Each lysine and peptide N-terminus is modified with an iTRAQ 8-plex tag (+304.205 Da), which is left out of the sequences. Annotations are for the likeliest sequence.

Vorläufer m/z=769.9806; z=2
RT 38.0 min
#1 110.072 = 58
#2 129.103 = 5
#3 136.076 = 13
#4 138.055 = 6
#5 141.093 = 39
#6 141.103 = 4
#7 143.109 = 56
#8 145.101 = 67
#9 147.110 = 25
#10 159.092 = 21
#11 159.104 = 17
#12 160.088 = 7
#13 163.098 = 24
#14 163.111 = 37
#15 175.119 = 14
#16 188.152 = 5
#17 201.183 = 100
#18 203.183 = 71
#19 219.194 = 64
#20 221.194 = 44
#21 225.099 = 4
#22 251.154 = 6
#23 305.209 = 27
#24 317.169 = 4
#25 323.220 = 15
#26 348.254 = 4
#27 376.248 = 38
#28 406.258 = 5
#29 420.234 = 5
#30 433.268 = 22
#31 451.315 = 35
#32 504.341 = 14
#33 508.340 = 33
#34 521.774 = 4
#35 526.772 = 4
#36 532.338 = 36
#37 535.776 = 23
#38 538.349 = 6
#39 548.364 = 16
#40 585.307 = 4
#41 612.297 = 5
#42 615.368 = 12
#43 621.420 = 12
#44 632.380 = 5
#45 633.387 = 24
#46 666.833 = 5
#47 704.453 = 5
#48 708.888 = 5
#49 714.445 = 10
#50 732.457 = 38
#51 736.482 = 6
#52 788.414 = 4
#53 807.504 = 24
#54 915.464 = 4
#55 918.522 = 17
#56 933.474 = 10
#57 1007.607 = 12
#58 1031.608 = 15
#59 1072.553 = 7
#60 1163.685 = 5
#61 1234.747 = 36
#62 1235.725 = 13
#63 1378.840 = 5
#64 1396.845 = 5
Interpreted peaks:
  159.09 immonium W
  305.21 whole tag
  348.25 a1
  376.25 b1
  433.27 b2
  451.32 y1
  504.34 a3
  508.34 y2
  532.34 b3
  615.37 b4-H2O
  621.42 y3
  633.39 b4
  704.45 a5
  714.45 b5-H2O
  732.46 b5
  807.50 y4
  918.52 b6
  1007.61 y6
  1031.61 b7
  1163.69 y8
Plausible peptides: {"AGVTVWLGK": "99%"}
PTMs: only the fixed ones | Explained intensity: 32% | Cleavages seen: 8 of 8 | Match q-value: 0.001 | Neutral mass: 1537.947 Da | Order not fixed by the main ion series: none

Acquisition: The study asks how obesity changes the protein cargo of circulating small extracellular vesicles (sEVs) and how this affects breast cancer. Plasma sEVs from C57BL/6 mice fed a high fat diet or a matched control diet (4 female and 4 male each) were profiled by iTRAQ 8-plex quantitative proteomics, with all groups pooled into one labelled mixture. Sample conditions: organism: Mus musculus; strain: C57BL/6; material: circulating small extracellular vesicles from blood; extract: ultracentrifugation-purified small extracellular vesicles, tryptic peptides; diet: control diet and high fat diet samples mixed (iTRAQ). For digestion, trypsin was used. The mass spectrometer was Q Exactive.